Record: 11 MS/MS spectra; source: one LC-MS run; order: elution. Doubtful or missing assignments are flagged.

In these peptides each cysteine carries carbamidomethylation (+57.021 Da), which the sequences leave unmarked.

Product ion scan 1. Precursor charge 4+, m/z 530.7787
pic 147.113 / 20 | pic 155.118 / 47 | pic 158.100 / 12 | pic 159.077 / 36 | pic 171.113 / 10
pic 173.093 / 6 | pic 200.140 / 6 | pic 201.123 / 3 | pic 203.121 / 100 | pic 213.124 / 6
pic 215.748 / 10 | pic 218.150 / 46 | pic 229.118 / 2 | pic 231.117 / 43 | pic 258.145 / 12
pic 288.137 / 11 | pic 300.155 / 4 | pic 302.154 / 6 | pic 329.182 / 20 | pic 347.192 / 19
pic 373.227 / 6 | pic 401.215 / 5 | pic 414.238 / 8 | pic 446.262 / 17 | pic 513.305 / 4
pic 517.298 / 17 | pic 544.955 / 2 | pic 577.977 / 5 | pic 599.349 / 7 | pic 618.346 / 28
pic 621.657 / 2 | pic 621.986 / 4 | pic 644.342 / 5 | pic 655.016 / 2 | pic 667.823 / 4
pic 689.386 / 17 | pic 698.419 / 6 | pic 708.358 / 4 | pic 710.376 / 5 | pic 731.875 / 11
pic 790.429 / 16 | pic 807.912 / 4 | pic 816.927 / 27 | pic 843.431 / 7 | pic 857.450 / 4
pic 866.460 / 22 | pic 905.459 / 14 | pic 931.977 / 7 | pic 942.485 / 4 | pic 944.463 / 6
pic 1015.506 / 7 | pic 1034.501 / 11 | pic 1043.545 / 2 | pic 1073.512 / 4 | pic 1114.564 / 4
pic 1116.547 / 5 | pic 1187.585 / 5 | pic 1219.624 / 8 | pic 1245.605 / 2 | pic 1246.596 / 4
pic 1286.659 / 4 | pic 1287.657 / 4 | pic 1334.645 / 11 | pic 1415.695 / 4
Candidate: SAVMVGLKDGKEDTATAVEAK
Conf.: confident, 99%
Other possibilities: none in contention
Molecular formula: C89H154N24O33S
Mass error: +1.2 ppm
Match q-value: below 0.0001
Source protein: ABC transporter substrate-binding protein (IGS65_000420, A0AAX1K2I9)
Order not fixed by the main ion series: S1-A2, G6-L7, G10-K11
Ion assignments: 203.121 [int(VM-CO)], 218.150 [y2], 231.117 [int(VM)], 159.077 [b2], 618.346 [y6], 816.927 [y16++], 866.460 [y17++], 147.113 [y1], 329.182 [y3-H2O], 347.192 [y3], 689.386 [y7], 446.262 [y4], 517.298 [y5], 790.429 [y8], 905.459 [y9], 258.145 [b3], 1034.501 [y10], 288.137 [int(MVG)], 1334.645 [y13], 731.875 [y14++], 171.113 [int(AV)], 1219.624 [y12], 414.238 [int(GLKD)], 931.977 [y18++], 173.093 [int(TA)], 200.140 [y2-H2O], 302.154 [int(AVM)], 577.977 [y17+++], 300.155 [int(AVE)], 667.823 [y13++], 857.450 [y17-H2O++], 621.986 [y18+++ 13C], 201.123 [y2-NH3], 621.657 [y18+++], 544.955 [y16+++], 229.118 [int(VE)]

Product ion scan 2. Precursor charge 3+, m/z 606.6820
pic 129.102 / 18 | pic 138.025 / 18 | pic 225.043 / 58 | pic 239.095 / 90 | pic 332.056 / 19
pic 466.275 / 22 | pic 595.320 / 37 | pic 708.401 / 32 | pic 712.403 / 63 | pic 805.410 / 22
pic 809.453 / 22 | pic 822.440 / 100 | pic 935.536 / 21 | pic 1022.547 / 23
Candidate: KAHPYSIVIPPPNVTGK
Conf.: possible, 60%
Other possibilities: none in contention
Ion assignments: 712.403 [y7], 809.453 [y8], 129.102 [y1-H2O]

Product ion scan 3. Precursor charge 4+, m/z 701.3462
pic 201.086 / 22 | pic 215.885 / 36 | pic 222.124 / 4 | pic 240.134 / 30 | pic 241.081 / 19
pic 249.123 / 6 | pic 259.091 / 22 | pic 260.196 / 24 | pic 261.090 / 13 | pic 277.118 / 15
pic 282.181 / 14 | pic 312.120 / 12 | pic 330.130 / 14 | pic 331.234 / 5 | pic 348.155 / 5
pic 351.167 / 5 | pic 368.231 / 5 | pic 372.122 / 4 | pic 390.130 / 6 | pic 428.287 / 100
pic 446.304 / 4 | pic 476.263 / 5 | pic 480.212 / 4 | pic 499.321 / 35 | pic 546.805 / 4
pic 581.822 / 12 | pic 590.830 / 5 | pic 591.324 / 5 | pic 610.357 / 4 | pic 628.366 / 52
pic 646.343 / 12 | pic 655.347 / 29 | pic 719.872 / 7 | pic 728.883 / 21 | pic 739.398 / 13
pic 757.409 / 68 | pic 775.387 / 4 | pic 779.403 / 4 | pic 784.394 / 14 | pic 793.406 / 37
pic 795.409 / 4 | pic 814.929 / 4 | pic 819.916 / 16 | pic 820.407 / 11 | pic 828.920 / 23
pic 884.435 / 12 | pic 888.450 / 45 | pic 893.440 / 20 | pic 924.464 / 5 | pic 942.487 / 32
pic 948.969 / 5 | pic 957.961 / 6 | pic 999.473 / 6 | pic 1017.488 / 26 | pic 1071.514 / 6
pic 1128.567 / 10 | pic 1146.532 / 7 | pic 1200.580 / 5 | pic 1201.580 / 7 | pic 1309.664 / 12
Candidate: EKKPAAHVFTAEFEAEEMEEAPAIK
Conf.: confident, 99%
Other possibilities: none in contention
Molecular formula: C125H192N30O41S
Mass error: -0.9 ppm
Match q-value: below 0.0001
Source protein: Ribosome hibernation promoting factor (raiA, A0AAX1K1E3)
Order not fixed by the main ion series: E1-A11, I24-K25
Ion assignments: 428.287 [y4], 757.409 [y7], 628.366 [y6], 888.450 [y8], 793.406 [b14++], 499.321 [y5], 240.134 [b2-H2O], 655.347 [b12++], 1017.488 [y9], 260.196 [y2], 828.920 [b15++], 201.086 [int(AE)], 259.091 [int(EE)], 728.883 [b13++], 893.440 [b16++], 241.081 [int(EE-H2O)], 819.916 [b15-H2O++], 277.118 [int(EF)], 784.394 [b14-H2O++], 282.181 [int(PAI)], 330.130 [int(EAE)], 739.398 [y7-H2O], 261.090 [int(EM)], 646.343 [b12-H2O++], 581.822 [b11-H2O++], 884.435 [b16-H2O++], 312.120 [int(EAE-H2O)], 820.407 [b15-NH3++], 719.872 [b13-H2O++], 1146.532 [y10], 957.961 [b17++], 999.473 [y9-H2O], 390.130 [int(EEM)], 249.123 [int(FT)], 948.969 [b17-H2O++], 590.830 [b11++], 368.231 [b3-H2O], 476.263 [int(PAAHV)], 348.155 [int(AEF)], 331.234 [y3], 610.357 [y6-H2O], 372.122 [int(EEM-H2O)]

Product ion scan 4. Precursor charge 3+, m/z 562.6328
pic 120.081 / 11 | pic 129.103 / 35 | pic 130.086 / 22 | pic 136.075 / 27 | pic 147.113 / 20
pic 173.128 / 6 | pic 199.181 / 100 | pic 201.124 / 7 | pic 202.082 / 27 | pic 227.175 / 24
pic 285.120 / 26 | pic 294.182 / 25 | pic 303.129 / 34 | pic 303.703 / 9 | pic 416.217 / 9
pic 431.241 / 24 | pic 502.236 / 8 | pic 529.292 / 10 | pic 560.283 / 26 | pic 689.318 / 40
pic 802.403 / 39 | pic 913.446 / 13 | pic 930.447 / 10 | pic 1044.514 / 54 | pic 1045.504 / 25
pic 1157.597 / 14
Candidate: LLSNTLNQLEEHFK
Conf.: confident, 99%
Other possibilities: none in contention
Molecular formula: C75H120N20O24
Mass error: -1.1 ppm
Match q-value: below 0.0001
Source protein: Helix-turn-helix transcriptional regulator (IGS65_004060, A0AAX1K4L2)
Order not fixed by the main ion series: S3-T5, N7-Q8
Ion assignments: 199.181 [a2], 1044.514 [y8], 689.318 [y5], 802.403 [y6], 129.103 [y1-H2O], 303.129 [int(SNT)], 202.082 [int(SN)], 560.283 [y4], 285.120 [int(SNT-H2O)], 294.182 [y2], 431.241 [y3], 227.175 [b2], 130.086 [y1-NH3], 147.113 [y1], 1157.597 [y9], 913.446 [y7-NH3], 120.081 [immonium F], 529.292 [b5], 416.217 [int(LSNT)], 201.124 [int(LS)], 173.128 [int(LS-CO)]

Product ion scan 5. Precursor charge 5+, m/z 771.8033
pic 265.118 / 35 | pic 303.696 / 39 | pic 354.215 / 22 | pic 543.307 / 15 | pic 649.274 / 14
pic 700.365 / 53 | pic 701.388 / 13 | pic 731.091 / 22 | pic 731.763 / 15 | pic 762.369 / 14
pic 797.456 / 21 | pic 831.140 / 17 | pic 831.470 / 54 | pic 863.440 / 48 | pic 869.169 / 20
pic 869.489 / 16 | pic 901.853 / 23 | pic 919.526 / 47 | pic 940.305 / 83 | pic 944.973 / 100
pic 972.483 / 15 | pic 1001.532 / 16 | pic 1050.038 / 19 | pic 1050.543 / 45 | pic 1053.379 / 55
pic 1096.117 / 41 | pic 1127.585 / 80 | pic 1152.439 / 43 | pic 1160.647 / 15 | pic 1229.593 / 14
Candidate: YEDCADADLVVITAGAPQKPGETRLDLVGKNLAINK
Conf.: possible, 60%
Other possibilities: none in contention
Ion assignments: 940.305 [b8], 1053.379 [b9], 919.526 [y17++], 1152.439 [b10], 1096.117 [y20++], 265.118 [a2], 901.853 [y26+++], 354.215 [int(PQK)], 731.091 [y20+++], 797.456 [y23+++], 831.140 [y24+++]

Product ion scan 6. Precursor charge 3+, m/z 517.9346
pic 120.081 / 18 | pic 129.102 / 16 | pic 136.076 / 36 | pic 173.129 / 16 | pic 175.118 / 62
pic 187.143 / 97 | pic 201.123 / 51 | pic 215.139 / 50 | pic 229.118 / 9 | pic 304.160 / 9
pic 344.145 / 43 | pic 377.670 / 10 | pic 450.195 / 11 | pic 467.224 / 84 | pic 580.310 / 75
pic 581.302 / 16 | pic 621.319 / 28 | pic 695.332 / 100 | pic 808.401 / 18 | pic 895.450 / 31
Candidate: TILDDVSLDIYER
Conf.: confident, 99%
Other possibilities: none in contention
Molecular formula: C68H110N16O25
Mass error: -0.5 ppm
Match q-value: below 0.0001
Source protein: ABC transporter ATP-binding protein (IGS65_001430, A0AAX1K469)
Order not fixed by the main ion series: T1-I2, L3-V6, S7-L8
Ion assignments: 695.332 [y5], 187.143 [a2], 467.224 [y3], 580.310 [y4], 175.118 [y1], 201.123 [int(SL)], 215.139 [b2], 344.145 [int(LDD)], 136.076 [immonium Y], 895.450 [y7], 173.129 [int(SL-CO)], 450.195 [y3-NH3], 304.160 [y2], 229.118 [int(LD)]

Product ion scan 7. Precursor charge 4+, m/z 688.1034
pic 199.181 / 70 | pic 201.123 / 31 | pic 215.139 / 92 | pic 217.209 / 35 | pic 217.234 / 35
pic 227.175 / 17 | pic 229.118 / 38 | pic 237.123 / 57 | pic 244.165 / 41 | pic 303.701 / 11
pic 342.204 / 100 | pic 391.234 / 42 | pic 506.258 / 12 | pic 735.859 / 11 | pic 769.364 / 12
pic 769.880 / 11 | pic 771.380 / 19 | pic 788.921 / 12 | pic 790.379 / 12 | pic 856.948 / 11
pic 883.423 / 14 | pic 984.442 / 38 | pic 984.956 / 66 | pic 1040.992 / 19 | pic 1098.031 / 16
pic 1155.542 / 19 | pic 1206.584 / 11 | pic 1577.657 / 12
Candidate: TLLLDLISDLDHNRPENFHDFPK
Conf.: probable, 90%
Other possibilities: none in contention
Molecular formula: C124H189N33O38
Mass error: -1.0 ppm
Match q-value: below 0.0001
Source protein: AAA family ATPase (IGS65_001760, A0AAX1K3D5)
Order not fixed by the main ion series: T1-L2, L3-L6, S8-D9, L10-D11, H12-N17, F18-H19, P22-K23
Ion assignments: 342.204 [int(LLD)], 215.139 [b2], 391.234 [y3], 244.165 [y2], 984.442 [y16++], 1040.992 [y17++], 883.423 [y14++], 506.258 [y4], 769.364 [y12++], 790.379 [y6]

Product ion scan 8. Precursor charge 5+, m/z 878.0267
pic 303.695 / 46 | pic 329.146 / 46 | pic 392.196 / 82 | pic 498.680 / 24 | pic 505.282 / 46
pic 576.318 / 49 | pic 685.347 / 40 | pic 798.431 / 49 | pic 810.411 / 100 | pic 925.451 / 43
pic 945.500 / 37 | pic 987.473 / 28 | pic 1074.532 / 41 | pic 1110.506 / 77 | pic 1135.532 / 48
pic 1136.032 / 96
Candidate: VNDLKDIFENSDYITIHVPLNDETKNTFNADSFALMNK
Conf.: probable, 90%
Other possibilities: none in contention
Molecular formula: C194H297N49O65S
Mass error: -4.3 ppm
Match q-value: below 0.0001
Source protein: D-3-phosphoglycerate dehydrogenase (IGS65_000500, A0AAX1K2S6)
Order not fixed by the main ion series: V1-D3, L4-D6, N10-V18, P19-F28, N29-A30, S32-F33, M36-K38
Ion assignments: 810.411 [y7], 1136.032 [y20++ 13C], 392.196 [y3], 1110.506 [y10], 576.318 [y5], 798.431 [b7], 1135.532 [y20++], 505.282 [y4], 329.146 [b3], 925.451 [y8], 1074.532 [b9], 685.347 [b6], 945.500 [b8]

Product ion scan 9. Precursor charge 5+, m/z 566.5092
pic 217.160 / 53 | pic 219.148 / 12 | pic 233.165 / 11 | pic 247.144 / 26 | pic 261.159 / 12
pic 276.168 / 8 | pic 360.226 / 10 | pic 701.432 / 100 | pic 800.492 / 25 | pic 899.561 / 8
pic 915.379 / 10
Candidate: AYHDLEDALKDIDAVLFVVPTKVTR
Conf.: possible, 60%
Other possibilities: none in contention
Ion assignments: 701.432 [y6], 247.144 [int(FV)], 800.492 [y7], 219.148 [int(FV-CO)], 261.159 [int(LF)], 233.165 [int(LF-CO)], 360.226 [int(VLF)], 915.379 [b8], 899.561 [y8], 276.168 [y2]

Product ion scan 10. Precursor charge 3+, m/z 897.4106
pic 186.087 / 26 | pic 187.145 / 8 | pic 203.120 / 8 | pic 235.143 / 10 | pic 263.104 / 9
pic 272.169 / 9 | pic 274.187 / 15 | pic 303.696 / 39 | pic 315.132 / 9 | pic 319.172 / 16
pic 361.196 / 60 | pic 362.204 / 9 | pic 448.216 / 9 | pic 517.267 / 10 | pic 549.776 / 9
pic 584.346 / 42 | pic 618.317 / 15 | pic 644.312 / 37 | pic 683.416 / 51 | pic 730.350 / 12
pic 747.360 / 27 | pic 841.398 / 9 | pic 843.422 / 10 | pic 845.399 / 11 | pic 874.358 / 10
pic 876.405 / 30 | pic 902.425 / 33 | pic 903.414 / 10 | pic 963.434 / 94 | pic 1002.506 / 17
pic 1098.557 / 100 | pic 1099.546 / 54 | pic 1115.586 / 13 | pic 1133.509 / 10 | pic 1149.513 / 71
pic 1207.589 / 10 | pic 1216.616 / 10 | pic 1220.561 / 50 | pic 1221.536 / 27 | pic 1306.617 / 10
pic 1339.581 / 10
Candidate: VYEM(+15.99)FMGPLDASIAWSEEGLEGSR
Conf.: possible, 55%
Other possibilities: VYEMFM(+15.99)GPLDASIAWSEEGLEGSR (unlikely, 35%)
Source protein: Leucine--tRNA ligase (leuS, Q8DS85)
Ion assignments under the best match: 963.434 [y9], 1149.513 [y10], 1220.561 [y11], 876.405 [y8], 747.360 [y7], 319.172 [y3], 618.317 [y6], 235.143 [a2], 1339.581 [b12-H2O], 448.216 [y4]

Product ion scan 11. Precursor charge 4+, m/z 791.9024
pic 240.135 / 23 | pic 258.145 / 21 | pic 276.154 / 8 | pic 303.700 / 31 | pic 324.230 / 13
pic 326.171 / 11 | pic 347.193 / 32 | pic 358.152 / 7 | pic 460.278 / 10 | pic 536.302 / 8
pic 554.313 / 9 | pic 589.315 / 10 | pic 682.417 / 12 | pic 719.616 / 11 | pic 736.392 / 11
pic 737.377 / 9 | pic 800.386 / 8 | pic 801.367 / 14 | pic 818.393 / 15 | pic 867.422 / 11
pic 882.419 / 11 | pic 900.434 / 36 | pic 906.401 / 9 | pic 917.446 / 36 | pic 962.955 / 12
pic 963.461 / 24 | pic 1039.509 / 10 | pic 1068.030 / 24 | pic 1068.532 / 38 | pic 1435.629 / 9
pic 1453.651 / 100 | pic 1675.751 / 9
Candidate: SLM(+15.99)INWGVIPILTEKPASTDDMFEIAEK
Conf.: probable, 90%
Other possibilities: none in contention
Molecular formula: C142H226N32O45S2
Mass error: -0.5 ppm
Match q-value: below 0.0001
Source protein: Pyruvate kinase (pyk, A0AAX1K3G1)
Order not fixed by the main ion series: S1-G7, P10-I11, L12-K15, P16-D21, E27-K28
Ion assignments: 1453.651 [y13], 1068.532 [y19++ 13C], 917.446 [b8], 900.434 [b8-NH3], 347.193 [y3], 1068.030 [y19++], 963.461 [y17++ 13C], 258.145 [y2-H2O], 818.393 [b7], 801.367 [b7-NH3], 324.230 [int(IPI)], 962.955 [y17++], 867.422 [y7], 736.392 [y6], 460.278 [y4], 589.315 [y5], 554.313 [int(PILTE)], 1435.629 [y13-H2O], 800.386 [b7-H2O], 276.154 [y2], 358.152 [int(NWG)]

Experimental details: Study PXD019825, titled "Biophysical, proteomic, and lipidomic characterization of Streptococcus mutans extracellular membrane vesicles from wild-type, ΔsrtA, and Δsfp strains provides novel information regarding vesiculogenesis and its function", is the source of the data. The sample was sourced from Streptococcus mutans serotype C. Conditions of this sample: material: cytoplasmic membrane; medium: Terleckyj defined medium; genotype: sfp deletion. Peptides were generated by digestion with trypsin. The mass spectrometer was Q Exactive HF.